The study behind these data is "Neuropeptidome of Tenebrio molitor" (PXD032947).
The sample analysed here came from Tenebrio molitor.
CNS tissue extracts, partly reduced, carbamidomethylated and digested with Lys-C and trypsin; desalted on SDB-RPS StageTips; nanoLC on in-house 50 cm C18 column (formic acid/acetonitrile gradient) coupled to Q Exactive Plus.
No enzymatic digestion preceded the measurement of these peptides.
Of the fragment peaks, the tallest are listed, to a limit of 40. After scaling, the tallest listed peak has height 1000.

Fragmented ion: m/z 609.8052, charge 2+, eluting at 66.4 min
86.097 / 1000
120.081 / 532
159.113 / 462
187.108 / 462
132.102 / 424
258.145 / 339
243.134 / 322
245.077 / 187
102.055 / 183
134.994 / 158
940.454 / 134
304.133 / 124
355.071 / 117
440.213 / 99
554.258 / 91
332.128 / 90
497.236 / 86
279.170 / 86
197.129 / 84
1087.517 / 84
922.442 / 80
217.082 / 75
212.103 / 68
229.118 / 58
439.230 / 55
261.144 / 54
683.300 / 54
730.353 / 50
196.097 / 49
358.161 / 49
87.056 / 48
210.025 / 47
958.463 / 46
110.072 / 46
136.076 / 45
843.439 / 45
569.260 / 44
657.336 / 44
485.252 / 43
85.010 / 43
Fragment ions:
- y1 +L, 132.102
- y2 +E, 261.144
- b2 +SV, 187.108
- b3 +A, 258.145
- b8, 730.353
- b9 +L, 843.439
- b10 +D, 958.463
- y2-H2O, 243.134
- y3-H2O, 358.161
- b10-H2O, 940.454
- a2, 159.113
- internal PN, 212.103
- internal DE-CO, 217.082
- internal LD, 229.118
- internal DE, 245.077
- internal PNLD, 440.213
- internal PNLDE, 569.260
- immonium L/I, 86.097
- immonium N, 87.056
- immonium E, 102.055
- immonium F, 120.081
Best candidate: SVAFGGPNLDEL
Certainty: 99%
Calculated mass: 1217.5928 Da; Mass error: +2.5 ppm; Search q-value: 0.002; Order not shown by the fragments: S1-V2, F4-N8